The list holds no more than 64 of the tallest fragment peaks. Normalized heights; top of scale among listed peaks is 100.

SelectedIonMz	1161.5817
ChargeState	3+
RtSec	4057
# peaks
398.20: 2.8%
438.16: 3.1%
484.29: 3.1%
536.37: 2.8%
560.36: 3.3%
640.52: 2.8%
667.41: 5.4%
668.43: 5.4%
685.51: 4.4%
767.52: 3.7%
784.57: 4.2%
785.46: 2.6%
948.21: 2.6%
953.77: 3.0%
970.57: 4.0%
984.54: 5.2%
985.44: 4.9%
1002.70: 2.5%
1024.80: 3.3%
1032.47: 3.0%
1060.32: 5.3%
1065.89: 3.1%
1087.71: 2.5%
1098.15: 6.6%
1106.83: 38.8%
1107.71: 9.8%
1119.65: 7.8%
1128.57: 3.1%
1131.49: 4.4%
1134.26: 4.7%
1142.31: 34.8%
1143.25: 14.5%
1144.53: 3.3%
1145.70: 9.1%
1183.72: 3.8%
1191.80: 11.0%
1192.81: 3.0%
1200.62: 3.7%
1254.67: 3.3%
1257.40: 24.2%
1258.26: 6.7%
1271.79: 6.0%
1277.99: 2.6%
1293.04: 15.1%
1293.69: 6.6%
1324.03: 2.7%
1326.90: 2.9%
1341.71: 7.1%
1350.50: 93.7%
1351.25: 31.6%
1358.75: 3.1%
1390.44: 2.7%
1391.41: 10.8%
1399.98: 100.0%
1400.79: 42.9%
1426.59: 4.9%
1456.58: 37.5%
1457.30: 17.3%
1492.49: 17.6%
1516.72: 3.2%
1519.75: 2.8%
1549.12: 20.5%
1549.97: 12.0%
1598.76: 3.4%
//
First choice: SSLVNAIVN(deam)AMVAPYGHLQGTTSSVNFYNIADK - 90%
Molecular formula: C154H240N40O50S
Calculated monoisotopic mass: 3481.7188 Da
Precursor error: +1.3 ppm
Share of listed intensity explained: 59%
Bonds covered: 13 of 32
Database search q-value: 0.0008
Protein match: G domain-containing protein (Tb08.26A17.870, Q57XB3)
Residues: 260-292
Stretches of unproven order: S1-V4, N5-A6, M11-V12, P14-G16, H17-Q19, G20-T21, T22-V25, N26-Y28, N29-K33
Explained peaks: 484.29: b5-NH3+; 560.36: y5+; 667.41: b7-H2O+; 685.51: b7+; 767.52: b8-NH3+; 784.57: b8+; 785.46: b8+ isotope; 948.21: y17++; 970.57: b10+; 984.54: y8+; 1106.83: y20++; 1142.31: y21++; 1191.80: y22++ or b24-H2O++; 1254.67: b13-NH3+; 1257.40: y23++ or y11+; 1271.79: b13+; 1293.04: y24++; 1350.50: y25++; 1358.75: y12+; 1399.98: y26++; 1456.58: y27++; 1516.72: y14+; 1549.12: y29++

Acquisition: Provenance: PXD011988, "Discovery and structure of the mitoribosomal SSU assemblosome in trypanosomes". The biological material was derived from Trypanosoma brucei brucei TREU927. Sample conditions: strain: TREU927; material: affinity-purified mitoribosomal small subunit assembly intermediate. The sample was digested using trypsin. Measurements were performed with LTQ Orbitrap Elite as the instrument. MS2 resolution: low (0.5 m/z tolerance).